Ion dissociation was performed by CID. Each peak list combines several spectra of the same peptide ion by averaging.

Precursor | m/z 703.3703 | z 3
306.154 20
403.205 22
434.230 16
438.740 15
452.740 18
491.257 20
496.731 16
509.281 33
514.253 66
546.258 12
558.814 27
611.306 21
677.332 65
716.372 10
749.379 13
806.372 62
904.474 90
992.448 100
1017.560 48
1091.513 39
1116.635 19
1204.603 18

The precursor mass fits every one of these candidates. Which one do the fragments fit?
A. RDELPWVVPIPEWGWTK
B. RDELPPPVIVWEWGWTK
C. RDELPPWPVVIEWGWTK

Option: B; peptide: RDELPPPVIVWEWGWTK. Count the b and y ions that match: 9 for A, 21 for B and 9 for C.

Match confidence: near certain, 99%
Interpreted peaks: 992.45 y7+, 904.47 b8+, 514.25 b4+, 677.33 y5+, 806.37 y6+, 1017.56 b9+, 1091.51 y8+, 509.28 b9++, 558.81 b10++, 403.21 b7++, 611.31 b5+, 306.15 b5++, 491.26 y4+, 1116.64 b10+, 1204.60 y9+, 452.74 b8++, 434.23 y3+, 496.73 y7++, 749.38 y12++, 546.26 y8++, 716.37 b12++